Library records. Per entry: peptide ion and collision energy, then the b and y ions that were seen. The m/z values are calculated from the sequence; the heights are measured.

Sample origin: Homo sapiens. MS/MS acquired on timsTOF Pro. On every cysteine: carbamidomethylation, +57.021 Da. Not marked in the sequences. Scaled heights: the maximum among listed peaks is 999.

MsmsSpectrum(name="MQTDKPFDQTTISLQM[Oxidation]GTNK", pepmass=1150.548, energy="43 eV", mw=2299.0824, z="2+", Mz=[476.1810, 604.2759, 694.3188, 848.3971, 894.4349, 1337.6730], ab=[999, 489, 627, 430, 445, 335], label=["b4", "b5", "y6", "b7", "y8", "y12"])

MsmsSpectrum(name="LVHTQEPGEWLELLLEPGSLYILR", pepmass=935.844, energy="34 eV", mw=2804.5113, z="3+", Mz=[710.3488, 821.4880, 879.9749, 918.5407, 1047.5834, 1065.0493, 1386.8356], ab=[999, 548, 666, 279, 473, 569, 483], label=["b12^2", "y7", "b15^2", "y8", "y9", "b19^2", "y12"])

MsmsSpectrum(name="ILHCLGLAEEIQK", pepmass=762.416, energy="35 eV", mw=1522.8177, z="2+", Mz=[275.1714, 364.2343, 388.2554, 524.2650, 637.3490, 646.3406, 694.3705, 717.3777, 807.4545, 830.4618, 878.4917, 887.4833, 1000.5673, 1136.5769, 1160.5980, 1249.6609], ab=[583, 999, 716, 866, 495, 248, 619, 575, 619, 716, 504, 203, 699, 663, 911, 734], label=["y2", "b3", "y3", "b4", "b5", "y5", "b6", "y6", "b7", "y7", "b8", "y8", "y9", "b10", "y10", "b11"])

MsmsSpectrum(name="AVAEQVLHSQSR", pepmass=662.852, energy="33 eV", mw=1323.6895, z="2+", Mz=[242.1499, 371.1925, 477.2416, 499.2511, 598.3195, 614.3005, 727.3846, 826.4530, 848.4625, 954.5115, 1083.5542, 1154.5913], ab=[747, 810, 999, 664, 699, 678, 440, 852, 524, 489, 203, 391], label=["b3", "b4", "y4", "b5", "b6", "y5", "y6", "y7", "b8", "y8", "y9", "y10"])

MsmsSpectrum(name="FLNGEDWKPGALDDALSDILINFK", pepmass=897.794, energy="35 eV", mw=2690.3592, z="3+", Mz=[375.2027, 408.2242, 521.3082, 634.3923, 664.8353, 676.2937, 738.9009, 747.4763, 815.3808, 851.4565, 862.3730, 862.5033, 871.9229, 949.5353, 1029.4944, 1062.6194, 1066.0571, 1133.6565, 1159.0891, 1216.1106], ab=[855, 963, 999, 441, 837, 387, 486, 297, 522, 522, 657, 513, 810, 720, 684, 450, 369, 747, 900, 198], label=["b3", "y3", "y4", "y5", "b12^2", "b6", "y13^2", "y6", "b15^2", "y16^2", "b7", "y7", "b16^2", "y8", "b19^2", "y9", "y19^2", "y10", "y21^2", "y22^2"])

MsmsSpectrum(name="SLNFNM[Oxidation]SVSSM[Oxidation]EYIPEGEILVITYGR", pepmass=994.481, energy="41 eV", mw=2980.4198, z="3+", Mz=[395.2037, 496.2514, 532.3110, 576.2776, 609.3355, 673.8694, 708.4039, 723.3130, 810.3451, 821.4880, 909.4135, 934.5720, 993.4980, 996.4455, 1063.6146, 1120.6361, 1203.5820, 1249.6787, 1334.1377, 1346.7314, 1359.5555], ab=[471, 248, 152, 675, 340, 999, 84, 308, 76, 356, 324, 496, 567, 36, 148, 288, 220, 212, 160, 372, 300], label=["y3", "y4", "y9^2", "b5", "y5", "y12^2", "y6", "b6", "b7", "y7", "b8", "y8", "y17^2", "b9", "y9", "y10", "y21^2", "y11", "y23^2", "y12", "b12"])

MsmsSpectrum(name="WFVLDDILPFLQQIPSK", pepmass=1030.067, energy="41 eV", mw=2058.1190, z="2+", Mz=[331.1976, 334.1550, 444.2816, 776.3614, 813.4829, 889.4454, 1002.5295, 1057.6040, 1170.6881], ab=[255, 999, 712, 744, 946, 872, 648, 893, 234], label=["y3", "b2", "y4", "b6", "y7", "b7", "b8", "y9", "y10"])

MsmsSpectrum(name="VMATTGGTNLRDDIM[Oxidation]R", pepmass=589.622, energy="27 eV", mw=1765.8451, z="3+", Mz=[467.7424, 550.2654, 561.2701, 618.2916, 632.3091, 682.8330, 733.3568, 768.8754, 834.3956], ab=[999, 787, 694, 703, 474, 872, 898, 830, 872], label=["y7^2", "y4", "b6", "b7", "y11^2", "y12^2", "y13^2", "y14^2", "y15^2"])

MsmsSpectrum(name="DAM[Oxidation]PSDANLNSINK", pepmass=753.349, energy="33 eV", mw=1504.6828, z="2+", Mz=[261.1557, 334.1067, 374.2398, 431.1595, 461.2718, 518.1915, 575.3148, 688.3988, 704.2556, 802.4417, 818.2985, 873.4789, 931.3826, 988.5058, 1075.5378, 1132.4575, 1172.5906], ab=[466, 999, 431, 280, 242, 445, 319, 431, 350, 217, 393, 144, 270, 186, 298, 277, 641], label=["y2", "b3", "y3", "b4", "y4", "b5", "y5", "y6", "b7", "y7", "b8", "y8", "b9", "y9", "y10", "b11", "y11"])